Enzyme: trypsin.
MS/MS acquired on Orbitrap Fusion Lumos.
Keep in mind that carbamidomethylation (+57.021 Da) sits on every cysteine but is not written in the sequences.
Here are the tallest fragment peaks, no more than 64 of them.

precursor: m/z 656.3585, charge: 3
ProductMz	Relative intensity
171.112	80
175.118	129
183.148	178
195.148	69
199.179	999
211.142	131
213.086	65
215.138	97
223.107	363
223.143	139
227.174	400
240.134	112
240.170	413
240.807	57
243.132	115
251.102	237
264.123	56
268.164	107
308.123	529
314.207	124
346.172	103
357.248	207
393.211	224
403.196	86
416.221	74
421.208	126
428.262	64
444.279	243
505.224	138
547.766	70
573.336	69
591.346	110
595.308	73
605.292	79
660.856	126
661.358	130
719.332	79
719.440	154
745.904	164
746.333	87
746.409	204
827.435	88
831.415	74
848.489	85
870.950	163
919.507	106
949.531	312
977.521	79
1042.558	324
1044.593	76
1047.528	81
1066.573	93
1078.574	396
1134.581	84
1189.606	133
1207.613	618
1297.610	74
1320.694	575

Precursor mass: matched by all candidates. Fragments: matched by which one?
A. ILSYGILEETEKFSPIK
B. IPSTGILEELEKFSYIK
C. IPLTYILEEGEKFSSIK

Answer: A
How many b and y ions match? 15 for A, 1 for B and 1 for C.

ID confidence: 99%
Annotation: y(3) at 357.248, y(4) at 444.279, y(5) at 591.346, y(6) at 719.440, y(7) at 848.489, y(8) at 949.531, y(9) at 1078.574, y(10) at 1207.613, y(11) at 1320.694, y(11)^2 at 660.856, y(13)^2 at 745.904, y(14)^2 at 827.435, y(15)^2 at 870.950, b(2) at 227.174, b(3) at 314.207, y(5)-18 at 573.336, y(10)-18 at 1189.606, y(10)-18^2 at 595.308, a(2) at 199.179, internal-GI at 171.112, internal-PI-28 at 183.148, internal-PI at 211.142, internal-LE-28 at 215.138, internal-SY-28 at 223.107, internal-LE at 243.132, internal-SY at 251.102, internal-SYG at 308.123, internal-LSYG at 421.208, y(11)^2+i at 661.358, y(13)^2+i at 746.409